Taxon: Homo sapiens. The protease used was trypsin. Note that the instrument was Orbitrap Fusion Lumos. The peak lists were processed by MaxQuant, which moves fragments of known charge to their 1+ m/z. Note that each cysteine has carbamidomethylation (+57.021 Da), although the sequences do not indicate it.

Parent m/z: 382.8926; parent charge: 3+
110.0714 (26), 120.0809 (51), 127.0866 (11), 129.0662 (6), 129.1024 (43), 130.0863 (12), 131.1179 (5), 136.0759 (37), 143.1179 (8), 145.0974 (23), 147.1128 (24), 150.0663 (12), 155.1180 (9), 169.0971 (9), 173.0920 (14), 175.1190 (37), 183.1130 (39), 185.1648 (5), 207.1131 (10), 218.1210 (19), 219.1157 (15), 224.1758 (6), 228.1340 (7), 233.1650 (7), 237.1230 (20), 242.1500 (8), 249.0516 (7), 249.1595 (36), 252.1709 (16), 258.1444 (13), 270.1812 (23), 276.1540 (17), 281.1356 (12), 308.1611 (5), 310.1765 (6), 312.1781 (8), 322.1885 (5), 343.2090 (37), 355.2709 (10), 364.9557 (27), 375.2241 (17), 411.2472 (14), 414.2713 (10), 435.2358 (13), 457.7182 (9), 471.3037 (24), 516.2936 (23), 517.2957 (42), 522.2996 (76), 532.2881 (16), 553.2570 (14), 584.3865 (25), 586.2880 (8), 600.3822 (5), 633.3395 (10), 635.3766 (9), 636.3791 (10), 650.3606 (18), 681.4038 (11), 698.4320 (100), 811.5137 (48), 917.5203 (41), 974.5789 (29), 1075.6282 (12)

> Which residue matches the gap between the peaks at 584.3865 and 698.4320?
Observed difference: 114.0455. Matching residue: asparagine (N). Residue mass: 114.0429.

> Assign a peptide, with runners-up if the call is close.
{"ATYINLKPAR": "99%"}

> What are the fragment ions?
imm Y = 136.0759 | a2 = 145.0974 | b2 = 173.0920 | y1 = 175.1190 | a3 = 308.1611 | y3 = 343.2090 | y4 = 471.3037 | y5 = 584.3865 | y6-17 = 681.4038 | y6 = 698.4320 | y7 = 811.5137 | y8 = 974.5789 | y9 = 1075.6282

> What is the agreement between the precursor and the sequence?
Error in ppm: +0.2 (calculated m/z 382.8925).

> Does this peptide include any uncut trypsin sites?
Missed cleavages: none.